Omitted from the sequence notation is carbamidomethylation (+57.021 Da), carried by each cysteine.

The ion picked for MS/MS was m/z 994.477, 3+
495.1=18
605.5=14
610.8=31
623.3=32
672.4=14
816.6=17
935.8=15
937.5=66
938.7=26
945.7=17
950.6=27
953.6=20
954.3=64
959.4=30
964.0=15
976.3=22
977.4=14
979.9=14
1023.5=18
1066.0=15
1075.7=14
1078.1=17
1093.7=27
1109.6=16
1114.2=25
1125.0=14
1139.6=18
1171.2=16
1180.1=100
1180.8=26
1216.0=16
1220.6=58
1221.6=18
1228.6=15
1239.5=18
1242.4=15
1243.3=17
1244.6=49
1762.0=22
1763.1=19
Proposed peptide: GPP(+15.99)GAVGAP(+15.99)GPQGFQGPAGEPGEPGQTGPAGPR - less likely, 30%
Neutral mass: 2980.409 Da
Fragment ions:
937.5  y10
1220.6  y13
610.8  y13^2
816.6  y18^2
954.3  y20^2
1180.1  y25^2
1216.0  y26^2
495.1  b6
623.3  b8
1243.3  b28^2
1171.2  y25-H2O^2
938.7  y10+i
1221.6  y13+i

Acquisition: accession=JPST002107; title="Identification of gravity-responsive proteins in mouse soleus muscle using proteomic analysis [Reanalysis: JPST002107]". Derived from Mus musculus. Digestion protease: trypsin. MS instrument: LTQ Orbitrap Elite. The fragment scans are low resolution (about ±0.5 m/z).